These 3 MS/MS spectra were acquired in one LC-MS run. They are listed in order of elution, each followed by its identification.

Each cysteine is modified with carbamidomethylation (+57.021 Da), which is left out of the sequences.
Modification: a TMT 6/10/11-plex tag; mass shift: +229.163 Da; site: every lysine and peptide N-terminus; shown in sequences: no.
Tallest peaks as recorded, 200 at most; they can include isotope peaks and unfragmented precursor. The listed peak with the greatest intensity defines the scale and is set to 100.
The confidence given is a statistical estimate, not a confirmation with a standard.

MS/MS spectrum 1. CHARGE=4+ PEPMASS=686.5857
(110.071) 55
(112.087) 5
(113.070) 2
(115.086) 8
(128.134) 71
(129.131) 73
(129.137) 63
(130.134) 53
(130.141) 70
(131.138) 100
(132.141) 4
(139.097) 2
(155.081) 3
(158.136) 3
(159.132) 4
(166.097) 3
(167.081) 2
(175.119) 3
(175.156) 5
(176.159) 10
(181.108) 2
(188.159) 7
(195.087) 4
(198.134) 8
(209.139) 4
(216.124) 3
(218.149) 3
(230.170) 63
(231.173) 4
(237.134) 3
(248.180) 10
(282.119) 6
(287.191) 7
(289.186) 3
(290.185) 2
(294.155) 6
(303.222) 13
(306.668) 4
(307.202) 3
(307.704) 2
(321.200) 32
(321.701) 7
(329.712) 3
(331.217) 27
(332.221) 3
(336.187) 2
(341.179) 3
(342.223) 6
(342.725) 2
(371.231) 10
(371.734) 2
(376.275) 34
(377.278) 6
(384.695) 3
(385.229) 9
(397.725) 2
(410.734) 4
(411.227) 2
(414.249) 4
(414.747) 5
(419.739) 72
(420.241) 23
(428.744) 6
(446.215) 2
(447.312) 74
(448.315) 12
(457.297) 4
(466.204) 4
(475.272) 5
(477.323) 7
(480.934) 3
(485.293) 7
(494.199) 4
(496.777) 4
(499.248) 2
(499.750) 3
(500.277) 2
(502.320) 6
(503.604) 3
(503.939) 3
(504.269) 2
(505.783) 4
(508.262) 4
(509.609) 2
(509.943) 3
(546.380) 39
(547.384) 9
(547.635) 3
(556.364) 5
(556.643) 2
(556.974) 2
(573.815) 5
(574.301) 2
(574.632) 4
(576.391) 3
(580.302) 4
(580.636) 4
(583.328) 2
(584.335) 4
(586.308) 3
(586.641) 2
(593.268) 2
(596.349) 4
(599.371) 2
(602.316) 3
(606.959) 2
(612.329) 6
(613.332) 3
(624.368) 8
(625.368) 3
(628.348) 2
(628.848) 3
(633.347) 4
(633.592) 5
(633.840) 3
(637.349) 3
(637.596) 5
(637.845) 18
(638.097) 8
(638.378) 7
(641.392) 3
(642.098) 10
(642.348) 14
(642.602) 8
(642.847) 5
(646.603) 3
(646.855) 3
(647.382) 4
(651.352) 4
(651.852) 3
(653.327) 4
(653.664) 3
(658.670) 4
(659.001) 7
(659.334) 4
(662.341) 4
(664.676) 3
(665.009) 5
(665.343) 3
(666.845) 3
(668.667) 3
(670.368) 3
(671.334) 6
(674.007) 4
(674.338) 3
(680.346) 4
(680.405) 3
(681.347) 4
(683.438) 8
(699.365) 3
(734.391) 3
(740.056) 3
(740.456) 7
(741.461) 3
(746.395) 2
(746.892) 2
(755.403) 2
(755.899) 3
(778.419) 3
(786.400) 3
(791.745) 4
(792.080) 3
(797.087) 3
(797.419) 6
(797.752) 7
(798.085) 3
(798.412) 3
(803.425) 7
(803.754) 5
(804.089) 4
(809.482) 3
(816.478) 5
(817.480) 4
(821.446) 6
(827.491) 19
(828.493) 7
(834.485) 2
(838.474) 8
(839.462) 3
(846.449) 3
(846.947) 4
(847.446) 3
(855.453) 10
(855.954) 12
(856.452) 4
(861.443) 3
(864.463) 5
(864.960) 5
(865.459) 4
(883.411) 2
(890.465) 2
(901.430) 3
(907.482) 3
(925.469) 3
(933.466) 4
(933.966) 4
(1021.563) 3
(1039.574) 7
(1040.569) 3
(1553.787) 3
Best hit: TPGRQS(+79.97)PGPGHRS(+79.97)PDSGHVAK
Posterior probability: 99%
Modified residues: phosphorylation on S6 and phosphorylation on S13; Matched intensity: 67%; Taxon: Homo sapiens
Fragment assignments:
imm(H) 110.071
imm(R-NH3) 112.087
reporter 128.134
reporter 129.131
reporter 129.137
reporter 130.134
reporter 130.141
reporter 131.138
reporter M+1 132.141
internal-PG 155.081
internal-GH 195.087
internal-HV-CO 209.139
tag ion 230.170
tag ion M+1 231.173
internal-HV 237.134
internal-SGH 282.119
internal-GHV 294.155
a1+ 303.222
b4++ 321.200
b4++ M+1 321.701
b1+ 331.217
b1+ M+1 332.221
y4++ 342.223
y4++ M+1 342.725
y1+ 376.275
y1+ M+1 377.278
b5++ 385.229
y6++ 414.249
b6-H3PO4++ 419.739
b6-H3PO4++ M+1 420.241
internal-PGPGH 446.215
y2+ 447.312
y2+ M+1 448.315
a3+ 457.297
b3+ 485.293
internal-PDSGH 494.199
b8-H3PO4++ 496.777
y3+ 546.380
y3+ M+1 547.384
b10-H3PO4++ 573.815
internal-PDSGHV 593.268
internal-PGPGHR 602.316
b4-NH3+ 624.368
b4-NH3+ M+1 625.368
b4+ 641.392
b11-H3PO4++ 642.348
b11-H3PO4++ M+1 642.847
y4+ 683.438
y5+ 740.456
y5+ M+1 741.461
y13-H3PO4++ 778.419
y6-H2O+ 809.482
y6+ 827.491
y6+ M+1 828.493
b6-H3PO4+ 838.474
y15-H3PO4++ 855.453
y15-H3PO4++ M+1 855.954
y15-H3PO4++ M+2 856.452
y8-H2O+ 1021.563
y8+ 1039.574
y8+ M+1 1040.569

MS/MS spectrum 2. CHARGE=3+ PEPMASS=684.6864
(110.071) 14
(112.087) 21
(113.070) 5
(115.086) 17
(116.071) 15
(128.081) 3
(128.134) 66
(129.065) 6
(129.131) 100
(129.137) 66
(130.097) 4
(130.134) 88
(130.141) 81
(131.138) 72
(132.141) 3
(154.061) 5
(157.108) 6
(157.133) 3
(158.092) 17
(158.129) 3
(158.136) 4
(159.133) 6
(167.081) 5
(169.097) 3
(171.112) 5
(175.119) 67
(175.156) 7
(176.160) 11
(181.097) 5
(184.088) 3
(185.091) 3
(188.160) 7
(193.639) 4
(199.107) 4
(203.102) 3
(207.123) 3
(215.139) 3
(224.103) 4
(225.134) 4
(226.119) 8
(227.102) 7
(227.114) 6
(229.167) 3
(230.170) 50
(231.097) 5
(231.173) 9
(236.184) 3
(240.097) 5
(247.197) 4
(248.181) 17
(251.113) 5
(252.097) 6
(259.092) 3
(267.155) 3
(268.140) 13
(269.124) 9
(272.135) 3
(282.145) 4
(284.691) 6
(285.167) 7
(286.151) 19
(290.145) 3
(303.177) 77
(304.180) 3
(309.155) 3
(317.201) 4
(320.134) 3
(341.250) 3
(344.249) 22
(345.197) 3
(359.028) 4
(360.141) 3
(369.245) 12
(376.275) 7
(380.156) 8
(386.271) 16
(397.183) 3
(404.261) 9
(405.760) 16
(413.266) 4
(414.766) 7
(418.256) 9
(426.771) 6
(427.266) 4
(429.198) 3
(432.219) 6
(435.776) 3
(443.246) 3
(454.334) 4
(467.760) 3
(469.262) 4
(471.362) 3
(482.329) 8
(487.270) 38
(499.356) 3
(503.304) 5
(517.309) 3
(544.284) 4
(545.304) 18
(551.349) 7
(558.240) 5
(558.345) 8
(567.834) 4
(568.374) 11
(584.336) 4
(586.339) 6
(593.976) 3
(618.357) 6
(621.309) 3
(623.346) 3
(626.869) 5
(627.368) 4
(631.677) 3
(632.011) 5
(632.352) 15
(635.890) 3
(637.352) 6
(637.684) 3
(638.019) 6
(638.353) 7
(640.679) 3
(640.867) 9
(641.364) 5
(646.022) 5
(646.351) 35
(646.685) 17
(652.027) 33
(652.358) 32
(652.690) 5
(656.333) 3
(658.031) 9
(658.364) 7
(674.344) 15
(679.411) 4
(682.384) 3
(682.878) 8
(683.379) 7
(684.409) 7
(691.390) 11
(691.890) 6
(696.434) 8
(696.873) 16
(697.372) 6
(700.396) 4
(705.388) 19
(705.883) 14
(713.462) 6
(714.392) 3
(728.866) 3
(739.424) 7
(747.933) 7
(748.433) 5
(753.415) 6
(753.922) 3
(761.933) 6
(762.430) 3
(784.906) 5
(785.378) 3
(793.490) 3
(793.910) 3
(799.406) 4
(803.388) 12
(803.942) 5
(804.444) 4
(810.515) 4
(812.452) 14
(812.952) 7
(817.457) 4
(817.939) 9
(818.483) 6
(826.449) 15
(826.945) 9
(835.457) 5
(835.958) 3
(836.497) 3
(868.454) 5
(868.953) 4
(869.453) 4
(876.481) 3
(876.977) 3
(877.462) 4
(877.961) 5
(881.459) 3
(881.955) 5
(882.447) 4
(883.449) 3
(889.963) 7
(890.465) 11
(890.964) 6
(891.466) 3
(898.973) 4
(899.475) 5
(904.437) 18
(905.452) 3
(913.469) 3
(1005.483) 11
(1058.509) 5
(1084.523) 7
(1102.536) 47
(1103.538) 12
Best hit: RLS(+79.97)QRPTTEELEQR
Posterior probability: 99%
Modified residues: phosphorylation on S3; Matched intensity: 57%; Taxon: Homo sapiens
Fragment assignments:
imm(R-NH3) 112.087
reporter 128.134
reporter 129.131
reporter 129.137
reporter 130.134
reporter 130.141
reporter 131.138
reporter M+1 132.141
y1-H2O+ 157.108
y1-NH3+ 158.092
internal-PT-CO 171.112
y1+ 175.119
internal-PT-H2O 181.097
internal-TT-H2O 185.091
b1++ 193.639
internal-PT 199.107
internal-TT 203.102
tag ion 230.170
internal-TE 231.097
tag ion M+1 231.173
internal-EE 259.092
b3-H3PO4++ 284.691
y2-H2O+ 285.167
y2-NH3+ 286.151
y2+ 303.177
y2+ M+1 304.180
internal-TEE 360.141
b1+ 386.271
b5-H3PO4++ 426.771
internal-PTTE 429.198
y3+ 432.219
a2+ 471.362
b2-NH3+ 482.329
b2+ 499.356
y4+ 545.304
internal-PTTEE 558.240
b3-H3PO4+ 568.374
y10-NH3++ 621.309
b9-H3PO4++ 640.867
b9-H3PO4++ M+1 641.364
precursor-H3PO4+++ 652.027
precursor-H3PO4+++ M+1 652.358
precursor-H3PO4+++ M+2 652.690
y5-H2O+ 656.333
y5+ 674.344
b4-H3PO4+ 696.434
b10-H3PO4++ 705.388
b10-H3PO4++ M+1 705.883
b11-H3PO4++ 761.933
b11-H3PO4++ M+1 762.430
y13-H3PO4++ 784.906
y6-H2O+ 785.378
y6+ 803.388
b12-H3PO4++ 826.449
b12-H3PO4++ M+1 826.945
y7+ 904.437
y8+ 1005.483
y9-H2O+ 1084.523
y9+ 1102.536
y9+ M+1 1103.538

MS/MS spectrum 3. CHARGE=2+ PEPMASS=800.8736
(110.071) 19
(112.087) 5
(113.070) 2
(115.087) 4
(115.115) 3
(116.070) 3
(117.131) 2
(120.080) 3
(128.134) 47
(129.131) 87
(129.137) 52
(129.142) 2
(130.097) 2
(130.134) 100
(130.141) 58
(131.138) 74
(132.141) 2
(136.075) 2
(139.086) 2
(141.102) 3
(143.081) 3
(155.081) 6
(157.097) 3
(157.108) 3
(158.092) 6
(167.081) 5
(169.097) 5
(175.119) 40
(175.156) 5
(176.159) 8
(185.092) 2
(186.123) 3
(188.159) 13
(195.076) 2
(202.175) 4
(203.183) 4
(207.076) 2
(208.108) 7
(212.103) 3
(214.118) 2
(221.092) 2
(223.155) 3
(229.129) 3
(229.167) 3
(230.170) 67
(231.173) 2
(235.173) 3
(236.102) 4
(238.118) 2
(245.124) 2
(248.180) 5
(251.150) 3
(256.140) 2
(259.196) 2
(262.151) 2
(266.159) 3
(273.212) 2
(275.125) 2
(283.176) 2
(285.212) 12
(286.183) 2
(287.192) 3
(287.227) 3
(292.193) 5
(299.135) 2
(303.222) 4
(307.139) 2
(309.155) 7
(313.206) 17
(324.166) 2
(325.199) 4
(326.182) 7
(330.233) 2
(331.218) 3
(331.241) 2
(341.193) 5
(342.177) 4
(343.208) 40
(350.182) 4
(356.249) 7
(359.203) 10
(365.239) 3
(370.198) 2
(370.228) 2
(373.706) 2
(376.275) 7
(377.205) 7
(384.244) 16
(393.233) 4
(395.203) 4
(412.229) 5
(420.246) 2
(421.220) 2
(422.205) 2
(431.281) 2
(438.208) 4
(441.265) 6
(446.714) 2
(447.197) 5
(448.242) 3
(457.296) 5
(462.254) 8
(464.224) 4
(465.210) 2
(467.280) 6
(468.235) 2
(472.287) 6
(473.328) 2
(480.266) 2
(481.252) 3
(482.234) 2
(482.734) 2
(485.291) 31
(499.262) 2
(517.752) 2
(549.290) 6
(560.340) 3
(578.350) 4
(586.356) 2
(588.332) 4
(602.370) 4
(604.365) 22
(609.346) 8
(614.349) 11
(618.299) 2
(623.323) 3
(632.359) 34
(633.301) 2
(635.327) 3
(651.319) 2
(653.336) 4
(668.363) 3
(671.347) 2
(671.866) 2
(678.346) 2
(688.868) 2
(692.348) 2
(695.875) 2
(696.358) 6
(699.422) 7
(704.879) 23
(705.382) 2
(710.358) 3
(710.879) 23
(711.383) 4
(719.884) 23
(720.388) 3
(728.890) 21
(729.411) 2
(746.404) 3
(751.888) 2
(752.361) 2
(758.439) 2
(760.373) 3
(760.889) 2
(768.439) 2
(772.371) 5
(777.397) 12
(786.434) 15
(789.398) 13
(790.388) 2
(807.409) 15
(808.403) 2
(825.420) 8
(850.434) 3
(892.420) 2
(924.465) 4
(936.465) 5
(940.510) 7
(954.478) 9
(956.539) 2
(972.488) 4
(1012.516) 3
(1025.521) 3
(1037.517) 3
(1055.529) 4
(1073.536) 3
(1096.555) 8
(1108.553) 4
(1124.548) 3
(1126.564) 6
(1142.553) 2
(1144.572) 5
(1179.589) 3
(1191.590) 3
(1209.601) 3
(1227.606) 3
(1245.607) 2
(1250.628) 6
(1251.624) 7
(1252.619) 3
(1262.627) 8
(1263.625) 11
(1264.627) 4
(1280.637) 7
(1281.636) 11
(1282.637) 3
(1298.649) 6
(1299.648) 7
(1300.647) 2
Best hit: M(+15.99)ATFPGPGSS(+79.97)PAR
Posterior probability: 98%
Modified residues: oxidation on M1 and phosphorylation on S10; Matched intensity: 52%; Taxon: Homo sapiens
Fragment assignments:
imm(R-NH3) 112.087
imm(F) 120.080
reporter 128.134
reporter 129.131
reporter 129.137
reporter 129.142
reporter 130.134
reporter 130.141
reporter 131.138
reporter M+1 132.141
y1-H2O+ 157.108
y1-NH3+ 158.092
y1+ 175.119
y2-NH3+ 229.129
tag ion 230.170
tag ion M+1 231.173
y3-H2O+ 325.199
y3-NH3+ 326.182
y3+ 343.208
b1+ 377.205
b2-CH4SO+ 384.244
y4-H3PO4+ 412.229
a2+ 420.246
b2+ 448.242
b3-CH4SO+ 485.291
y5-H3PO4+ 499.262
b3+ 549.290
b4-CH4SO+ 632.359
y7-H3PO4+ 653.336
a4+ 668.363
b4-H2O+ 678.346
b4+ 696.358
y8-H3PO4+ 710.358
b5-CH4SO+ 729.411
precursor-H3PO4++ 751.888
b6-CH4SO+ 786.434
y9-H3PO4+ 807.409
b6+ 850.434
b8-CH4SO+ 940.510
y10-H3PO4+ 954.478
y11-H3PO4+ 1055.529
b9-H2O+ 1073.536
y12-H3PO4+ 1126.564

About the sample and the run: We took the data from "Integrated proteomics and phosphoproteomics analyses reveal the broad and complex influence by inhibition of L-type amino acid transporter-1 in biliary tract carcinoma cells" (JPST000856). Sample source (organism): Homo sapiens. Sample conditions: strain: KKU-100; material: biliary tract cancer cells; extract: IMAC phosphopeptide enrichment. Digest: trypsin. Instrument of acquisition: Q Exactive.